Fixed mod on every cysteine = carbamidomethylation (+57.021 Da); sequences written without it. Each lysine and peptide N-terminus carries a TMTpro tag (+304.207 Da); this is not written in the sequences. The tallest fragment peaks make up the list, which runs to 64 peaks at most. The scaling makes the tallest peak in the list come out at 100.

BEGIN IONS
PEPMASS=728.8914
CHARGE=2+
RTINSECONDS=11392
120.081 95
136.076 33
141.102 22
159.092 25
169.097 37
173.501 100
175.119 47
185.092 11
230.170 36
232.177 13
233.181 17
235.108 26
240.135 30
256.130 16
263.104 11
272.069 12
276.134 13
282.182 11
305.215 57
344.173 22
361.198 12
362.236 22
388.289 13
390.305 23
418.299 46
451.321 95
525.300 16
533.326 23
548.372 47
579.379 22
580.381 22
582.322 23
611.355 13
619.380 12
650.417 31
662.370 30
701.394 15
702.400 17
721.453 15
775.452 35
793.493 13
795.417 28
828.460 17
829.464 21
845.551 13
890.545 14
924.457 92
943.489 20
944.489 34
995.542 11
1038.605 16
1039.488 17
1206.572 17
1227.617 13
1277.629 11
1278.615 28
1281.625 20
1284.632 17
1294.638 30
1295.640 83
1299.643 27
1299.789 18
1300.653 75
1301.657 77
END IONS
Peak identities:
y(1) +R: 175.119
y(2) +W: 361.198
y(6): 795.417
y(7) +E: 924.457
y(8) +D: 1039.488
b(1) +L: 418.299
b(2) +D: 533.326
b(3) +E: 662.370
b(4) +L: 775.452
b(6) +YG: 995.542
y(2)-NH3: 344.173
a(1): 390.305
Imm-Y: 136.076
Imm-W: 159.092
cleaved tag: 305.215
First choice: LDELYGTWR - very strong
Modified residues: only the fixed ones; Theoretical neutral mass: 1455.7683 Da; Mass error: -0.0 ppm; Explained intensity: 27%; Protein match: Large ribosomal subunit protein uL4 (Rpl4, Q9D8E6); Position in protein: 260-268; Species: Mus musculus

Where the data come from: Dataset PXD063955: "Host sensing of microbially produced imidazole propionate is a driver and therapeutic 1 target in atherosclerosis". Species of origin: Mus musculus. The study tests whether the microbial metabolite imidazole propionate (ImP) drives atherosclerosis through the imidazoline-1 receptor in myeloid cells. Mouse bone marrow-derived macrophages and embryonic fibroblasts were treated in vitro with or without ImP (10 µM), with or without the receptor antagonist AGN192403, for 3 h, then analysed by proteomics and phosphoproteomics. Digestion of the proteins employed trypsin. Instrument = Orbitrap Fusion; fragmentation = HCD.